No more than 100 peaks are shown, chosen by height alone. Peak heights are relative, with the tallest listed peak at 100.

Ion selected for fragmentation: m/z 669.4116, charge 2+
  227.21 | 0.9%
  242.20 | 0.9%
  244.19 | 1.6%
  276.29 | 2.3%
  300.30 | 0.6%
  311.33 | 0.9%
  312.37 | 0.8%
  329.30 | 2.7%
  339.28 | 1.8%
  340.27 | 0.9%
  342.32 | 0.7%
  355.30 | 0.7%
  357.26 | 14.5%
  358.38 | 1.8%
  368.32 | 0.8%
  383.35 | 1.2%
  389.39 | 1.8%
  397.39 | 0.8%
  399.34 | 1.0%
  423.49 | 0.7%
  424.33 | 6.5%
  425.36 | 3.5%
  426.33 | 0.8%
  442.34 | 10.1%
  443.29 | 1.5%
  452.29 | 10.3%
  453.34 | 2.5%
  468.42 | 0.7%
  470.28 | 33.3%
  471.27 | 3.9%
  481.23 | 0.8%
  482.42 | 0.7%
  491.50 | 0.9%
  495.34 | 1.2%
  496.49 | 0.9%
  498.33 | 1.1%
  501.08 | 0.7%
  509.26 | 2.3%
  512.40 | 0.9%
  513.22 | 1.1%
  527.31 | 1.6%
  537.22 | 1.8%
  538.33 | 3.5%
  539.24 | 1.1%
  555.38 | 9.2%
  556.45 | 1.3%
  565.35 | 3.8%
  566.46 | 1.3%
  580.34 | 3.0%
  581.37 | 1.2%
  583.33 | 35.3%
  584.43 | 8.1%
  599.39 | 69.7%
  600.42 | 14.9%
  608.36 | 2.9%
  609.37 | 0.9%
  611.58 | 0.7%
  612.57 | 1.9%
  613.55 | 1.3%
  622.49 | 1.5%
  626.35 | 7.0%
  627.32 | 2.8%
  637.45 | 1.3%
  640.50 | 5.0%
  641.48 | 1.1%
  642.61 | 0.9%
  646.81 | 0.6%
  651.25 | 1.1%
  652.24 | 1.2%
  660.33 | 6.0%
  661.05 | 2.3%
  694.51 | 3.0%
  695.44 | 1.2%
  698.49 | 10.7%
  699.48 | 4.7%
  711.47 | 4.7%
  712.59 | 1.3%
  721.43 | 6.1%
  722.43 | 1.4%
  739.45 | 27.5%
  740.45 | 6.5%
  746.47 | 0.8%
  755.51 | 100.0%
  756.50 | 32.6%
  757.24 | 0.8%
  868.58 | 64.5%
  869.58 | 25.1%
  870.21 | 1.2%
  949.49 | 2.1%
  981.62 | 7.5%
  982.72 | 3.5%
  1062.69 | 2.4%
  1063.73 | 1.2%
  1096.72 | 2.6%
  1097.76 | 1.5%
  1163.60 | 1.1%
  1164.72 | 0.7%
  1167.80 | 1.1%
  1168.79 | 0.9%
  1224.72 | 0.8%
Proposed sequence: IGADIIGVPLLTR - 99%
Formula: C61H108N16O17
Monoisotopic mass: 1336.8078 Da
Mass error: +0.6 ppm
Share of listed intensity explained: 85%
Cleavages seen: 8 of 12
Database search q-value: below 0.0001
Order not fixed by the main ion series: I1-A3, P9-L10, T12-R13
Fragment assignments:
- y2, 276.29
- y5, 599.39
- y6, 698.49
- y7, 755.51
- y8, 868.58
- y9, 981.62
- y10, 1096.72
- b4, 357.26
- b5, 470.28
- b6, 583.33
- b7, 640.50
- b8, 739.45
- b10, 949.49
- b11, 1062.69
- b5-H2O, 452.29
- b6-H2O, 565.35
- b8-H2O, 721.43
- a4, 329.30
- a5, 442.34
- a6, 555.38
- a8, 711.47
- prec-H2O(2+), 660.33
- b4 M+1, 358.38
- b5-H2O M+1, 453.34
- b5 M+1, 471.27
- b6-H2O M+1, 566.46
- b6 M+1, 584.43
- y5 M+1, 600.42
- b7 M+1, 641.48
- y6 M+1, 699.48
- b8-H2O M+1, 722.43
- b8 M+1, 740.45
- y7 M+1, 756.50
- y8 M+1, 869.58
- y9 M+1, 982.72
- b11 M+1, 1063.73
- y10 M+1, 1097.76

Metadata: Species in the dataset: Bathymodiolus thermophilus and Bathymodiolus azoricus. Recorded for this sample: material: gill tissue. The digest was prepared with trypsin. MS2 resolution: low (0.5 m/z tolerance).